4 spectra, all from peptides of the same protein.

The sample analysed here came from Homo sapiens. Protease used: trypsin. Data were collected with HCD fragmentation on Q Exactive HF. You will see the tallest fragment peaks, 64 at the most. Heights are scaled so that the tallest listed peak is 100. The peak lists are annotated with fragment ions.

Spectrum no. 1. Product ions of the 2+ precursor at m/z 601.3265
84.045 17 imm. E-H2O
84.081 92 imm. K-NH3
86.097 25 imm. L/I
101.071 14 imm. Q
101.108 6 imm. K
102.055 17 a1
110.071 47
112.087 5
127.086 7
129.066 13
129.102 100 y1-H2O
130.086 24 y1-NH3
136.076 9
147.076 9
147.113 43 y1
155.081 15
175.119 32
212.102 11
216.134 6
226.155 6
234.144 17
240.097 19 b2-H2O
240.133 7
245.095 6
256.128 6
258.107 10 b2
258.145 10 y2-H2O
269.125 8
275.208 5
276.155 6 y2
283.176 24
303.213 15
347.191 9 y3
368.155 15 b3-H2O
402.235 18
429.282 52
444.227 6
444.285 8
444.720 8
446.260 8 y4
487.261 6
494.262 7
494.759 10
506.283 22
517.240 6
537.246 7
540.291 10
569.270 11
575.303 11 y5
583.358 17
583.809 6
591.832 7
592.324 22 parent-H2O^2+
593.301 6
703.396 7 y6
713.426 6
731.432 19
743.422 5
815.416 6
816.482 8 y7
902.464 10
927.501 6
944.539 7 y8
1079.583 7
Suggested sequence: EQQLKEVAEK (confidence 99%)

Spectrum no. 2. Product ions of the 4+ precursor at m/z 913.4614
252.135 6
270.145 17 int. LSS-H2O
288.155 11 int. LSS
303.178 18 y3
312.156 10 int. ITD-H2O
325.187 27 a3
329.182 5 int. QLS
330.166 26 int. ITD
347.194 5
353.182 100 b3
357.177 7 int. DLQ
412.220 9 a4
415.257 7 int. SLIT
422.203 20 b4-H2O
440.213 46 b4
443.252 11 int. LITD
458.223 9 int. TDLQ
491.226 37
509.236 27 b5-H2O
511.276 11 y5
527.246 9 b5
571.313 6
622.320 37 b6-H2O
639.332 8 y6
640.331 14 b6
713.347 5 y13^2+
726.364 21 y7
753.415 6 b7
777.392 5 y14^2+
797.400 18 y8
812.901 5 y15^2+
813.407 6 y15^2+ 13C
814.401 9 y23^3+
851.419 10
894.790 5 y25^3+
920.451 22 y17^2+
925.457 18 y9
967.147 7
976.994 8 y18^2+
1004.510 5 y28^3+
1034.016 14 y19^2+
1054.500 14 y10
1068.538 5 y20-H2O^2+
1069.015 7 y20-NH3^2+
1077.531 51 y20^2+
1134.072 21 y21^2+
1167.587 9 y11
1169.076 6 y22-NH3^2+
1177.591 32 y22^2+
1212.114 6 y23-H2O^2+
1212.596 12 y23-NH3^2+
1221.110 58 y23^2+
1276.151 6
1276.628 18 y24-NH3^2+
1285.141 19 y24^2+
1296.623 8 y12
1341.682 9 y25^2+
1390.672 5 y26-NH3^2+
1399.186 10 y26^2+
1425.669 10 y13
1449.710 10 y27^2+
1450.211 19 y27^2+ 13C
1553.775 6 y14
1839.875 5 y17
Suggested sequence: [-17.0265]-QQLSSLITDLQSSISNLSQAKEELEQASQAHGAR (confidence 99%)

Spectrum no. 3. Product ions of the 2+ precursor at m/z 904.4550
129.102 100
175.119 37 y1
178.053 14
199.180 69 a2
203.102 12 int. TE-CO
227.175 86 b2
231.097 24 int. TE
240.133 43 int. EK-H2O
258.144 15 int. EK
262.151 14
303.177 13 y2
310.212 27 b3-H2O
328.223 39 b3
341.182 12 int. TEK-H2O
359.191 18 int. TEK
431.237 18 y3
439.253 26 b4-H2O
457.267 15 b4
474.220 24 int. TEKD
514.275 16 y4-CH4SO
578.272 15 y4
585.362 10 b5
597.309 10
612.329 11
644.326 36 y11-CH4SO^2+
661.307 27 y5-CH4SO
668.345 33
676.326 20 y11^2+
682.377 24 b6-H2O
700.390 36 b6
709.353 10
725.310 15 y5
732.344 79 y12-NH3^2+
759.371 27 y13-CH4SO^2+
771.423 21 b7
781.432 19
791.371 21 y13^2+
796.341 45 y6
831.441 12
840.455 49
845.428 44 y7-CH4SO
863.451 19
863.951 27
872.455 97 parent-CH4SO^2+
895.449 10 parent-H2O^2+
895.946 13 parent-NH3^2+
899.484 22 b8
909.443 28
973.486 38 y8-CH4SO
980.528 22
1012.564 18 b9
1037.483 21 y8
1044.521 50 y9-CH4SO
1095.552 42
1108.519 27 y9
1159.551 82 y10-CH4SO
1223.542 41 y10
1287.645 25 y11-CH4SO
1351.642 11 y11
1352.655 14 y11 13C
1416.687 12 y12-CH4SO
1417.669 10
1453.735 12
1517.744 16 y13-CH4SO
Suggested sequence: LLTEKDAQIAM[+15.9949]M[+15.9949]QQR (confidence 99%)

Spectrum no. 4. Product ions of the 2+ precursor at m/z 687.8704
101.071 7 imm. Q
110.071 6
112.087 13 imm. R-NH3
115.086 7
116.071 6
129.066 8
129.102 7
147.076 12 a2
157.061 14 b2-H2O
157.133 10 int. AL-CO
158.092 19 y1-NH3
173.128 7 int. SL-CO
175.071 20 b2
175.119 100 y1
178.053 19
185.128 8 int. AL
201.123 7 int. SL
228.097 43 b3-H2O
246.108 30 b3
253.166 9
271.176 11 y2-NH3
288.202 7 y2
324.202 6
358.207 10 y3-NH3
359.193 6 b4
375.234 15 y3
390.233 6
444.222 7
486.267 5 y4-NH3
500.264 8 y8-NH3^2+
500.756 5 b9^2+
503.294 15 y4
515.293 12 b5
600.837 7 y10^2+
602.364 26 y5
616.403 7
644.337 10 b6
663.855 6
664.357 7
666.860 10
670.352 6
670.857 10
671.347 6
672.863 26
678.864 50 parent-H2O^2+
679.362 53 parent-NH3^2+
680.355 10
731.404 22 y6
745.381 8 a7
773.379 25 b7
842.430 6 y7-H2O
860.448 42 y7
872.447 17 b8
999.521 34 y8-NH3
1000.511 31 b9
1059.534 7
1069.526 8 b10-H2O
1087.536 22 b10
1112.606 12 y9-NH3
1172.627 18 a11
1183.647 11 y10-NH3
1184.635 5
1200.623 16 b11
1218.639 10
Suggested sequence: SSALREEVQSLR (confidence 99%)

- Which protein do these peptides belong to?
  Nuclear mitotic apparatus protein 1 (NUMA1, Q14980).